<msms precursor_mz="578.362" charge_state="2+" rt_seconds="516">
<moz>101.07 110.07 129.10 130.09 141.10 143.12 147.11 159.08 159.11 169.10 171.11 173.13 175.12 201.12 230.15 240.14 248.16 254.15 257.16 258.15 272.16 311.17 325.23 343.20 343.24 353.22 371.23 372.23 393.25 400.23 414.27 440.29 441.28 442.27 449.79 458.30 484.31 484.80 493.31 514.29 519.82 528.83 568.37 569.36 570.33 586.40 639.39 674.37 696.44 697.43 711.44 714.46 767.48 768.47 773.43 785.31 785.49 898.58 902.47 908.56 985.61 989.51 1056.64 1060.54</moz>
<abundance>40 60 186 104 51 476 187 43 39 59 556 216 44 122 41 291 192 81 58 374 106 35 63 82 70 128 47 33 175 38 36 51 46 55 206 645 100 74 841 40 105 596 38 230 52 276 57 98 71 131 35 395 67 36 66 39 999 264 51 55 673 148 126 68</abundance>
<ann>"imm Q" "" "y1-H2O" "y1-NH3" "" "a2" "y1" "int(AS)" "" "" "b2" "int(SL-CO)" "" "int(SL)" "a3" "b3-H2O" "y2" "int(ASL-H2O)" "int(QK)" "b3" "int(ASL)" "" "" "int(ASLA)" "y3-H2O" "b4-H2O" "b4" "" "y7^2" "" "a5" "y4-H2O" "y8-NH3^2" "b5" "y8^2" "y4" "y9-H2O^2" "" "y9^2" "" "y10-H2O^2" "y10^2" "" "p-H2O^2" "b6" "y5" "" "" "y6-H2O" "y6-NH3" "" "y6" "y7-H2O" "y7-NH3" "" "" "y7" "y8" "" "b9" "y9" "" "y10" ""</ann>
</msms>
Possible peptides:
  VASLAQKPLTK, confident
PTMs: none
Chemical formula: C52H94N14O15
Calculated monoisotopic mass: 1154.7023 Da
Bond coverage: 9 of 10
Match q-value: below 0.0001
Protein's organism: Acididesulfobacillus acetoxydans
Precursor neutral mass: 1154.709 Da
Order not shown by the fragments: P8-L9

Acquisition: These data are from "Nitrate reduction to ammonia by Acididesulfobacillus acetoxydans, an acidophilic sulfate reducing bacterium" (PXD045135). Material from Acididesulfobacillus acetoxydans was analysed. Conditions of this sample: strain: DSM 29876; material: cells; medium: anoxic basal medium with glycerol and yeast extract; time: mid-exponential phase; treatment: nitrate as electron acceptor (20 mM nitrate). The proteins had been digested by trypsin. MS2 spectra: HCD, acquired on Orbitrap Exploris 480.